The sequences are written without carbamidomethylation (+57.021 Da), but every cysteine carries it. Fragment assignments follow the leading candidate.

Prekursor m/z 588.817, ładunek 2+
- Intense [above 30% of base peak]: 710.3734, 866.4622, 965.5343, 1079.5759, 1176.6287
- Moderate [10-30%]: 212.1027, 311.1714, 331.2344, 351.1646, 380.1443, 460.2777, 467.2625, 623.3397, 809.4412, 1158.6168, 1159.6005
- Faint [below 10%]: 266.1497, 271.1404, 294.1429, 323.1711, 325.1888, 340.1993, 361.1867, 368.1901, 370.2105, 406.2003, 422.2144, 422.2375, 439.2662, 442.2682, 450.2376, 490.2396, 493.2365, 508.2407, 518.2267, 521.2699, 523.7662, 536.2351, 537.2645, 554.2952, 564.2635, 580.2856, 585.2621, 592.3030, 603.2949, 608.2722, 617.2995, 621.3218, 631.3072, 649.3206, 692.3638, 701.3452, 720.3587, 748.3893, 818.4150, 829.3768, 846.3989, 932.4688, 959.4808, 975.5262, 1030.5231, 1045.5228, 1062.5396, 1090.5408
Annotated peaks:
p+: 1176.6287
y8+: 866.4622
y6+: 710.3734
y9+: 965.5343
y10+: 1079.5759
b2+: 212.1027
y7+: 809.4412
y5+: 623.3397
b3+: 311.1714
b4-NH3+: 351.1646
y4+: 460.2777
b5+: 467.2625
internal SYE: 380.1443
y3+: 331.2344
b4+: 368.1901
b8+: 846.3989
a5+: 439.2662
b5-NH3+: 450.2376
y4-H2O+: 442.2682
y6-H2O+: 692.3638
b6+: 554.2952
y10-NH3+: 1062.5396
b3-NH3+: 294.1429
b9+: 959.4808
b8-NH3+: 829.3768
internal NVG: 271.1404
internal YEL: 406.2003
b10+: 1030.5231
internal NVGV: 370.2105
a4+: 340.1993
b6-NH3+: 537.2645
First choice: PNVGVSYELAK (confidence 0.99)
Calculated mass: 1175.6186 Da
Explained intensity: 78%
From protein: TonB-dependent receptor (CCNA_00210, A0A0H3C4Q2)
Organism: Caulobacter vibrioides
Precursor neutral mass: 1175.619 Da
Termini: one end was not made by the enzyme
Order not shown by the fragments: none

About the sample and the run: Sample: Caulobacter vibrioides NA1000. Experimental condition: strain: NA1000; material: whole cells. Cleavage enzyme: trypsin. Acquisition instrument: timsTOF Pro.